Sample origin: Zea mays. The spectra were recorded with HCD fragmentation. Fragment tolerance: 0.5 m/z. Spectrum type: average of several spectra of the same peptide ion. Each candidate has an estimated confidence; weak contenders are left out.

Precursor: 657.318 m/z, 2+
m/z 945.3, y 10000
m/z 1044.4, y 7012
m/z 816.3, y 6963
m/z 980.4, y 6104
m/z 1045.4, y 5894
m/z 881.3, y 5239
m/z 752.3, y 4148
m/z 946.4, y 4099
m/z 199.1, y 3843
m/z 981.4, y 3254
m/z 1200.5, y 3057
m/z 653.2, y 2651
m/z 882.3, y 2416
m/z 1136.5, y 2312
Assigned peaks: 653.2 (y5) | 816.3 (y6 +Y) | 945.3 (y7 +E) | 1044.4 (y8 +V) | 1200.5 (y10 +GV) | 946.4 (y7+i) | 1045.4 (y8+i)
ID: LGVVEYM[Oxidation]TEEK (99%)
Calculated mass: 1312.6221 Da; Cleavages seen: 5 of 10; Residues the ladder does not order: G2-V3, M7-K11